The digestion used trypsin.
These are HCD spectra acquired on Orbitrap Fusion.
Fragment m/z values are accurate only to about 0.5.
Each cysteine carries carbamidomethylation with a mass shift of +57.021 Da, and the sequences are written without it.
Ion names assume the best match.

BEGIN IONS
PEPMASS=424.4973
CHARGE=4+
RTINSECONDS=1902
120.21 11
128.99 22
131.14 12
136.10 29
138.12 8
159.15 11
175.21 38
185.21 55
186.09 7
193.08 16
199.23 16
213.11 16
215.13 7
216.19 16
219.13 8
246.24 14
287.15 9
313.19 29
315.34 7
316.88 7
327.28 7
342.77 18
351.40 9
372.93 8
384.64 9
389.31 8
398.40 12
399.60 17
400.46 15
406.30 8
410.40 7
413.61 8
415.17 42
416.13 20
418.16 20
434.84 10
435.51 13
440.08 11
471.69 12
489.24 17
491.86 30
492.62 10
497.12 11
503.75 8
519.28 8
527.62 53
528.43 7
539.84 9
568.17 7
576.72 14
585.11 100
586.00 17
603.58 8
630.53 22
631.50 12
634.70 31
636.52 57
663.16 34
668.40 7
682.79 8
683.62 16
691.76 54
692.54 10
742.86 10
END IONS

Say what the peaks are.
175.21 = y1, 491.86 = y8(2+), 527.62 = y9(2+), 585.11 = y10(2+), 634.70 = y11(2+), 663.16 = y12(2+), 691.76 = y13(2+), 213.11 = b2, 410.40 = b5-H2O, 185.21 = a2

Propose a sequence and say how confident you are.
1) VLTGGVDANALQRPKR (very high)

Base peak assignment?
m/z 585.11 is assigned as y10(2+), that is, the last 10 residues (DANALQRPKR), charge 2+.

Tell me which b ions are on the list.
b2.

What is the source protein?
Transcription termination factor Rho (rho, A0A2N9AUW6), residues 353 to 368.

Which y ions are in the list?
y1, y8, y9, y10, y11, y12 and y13.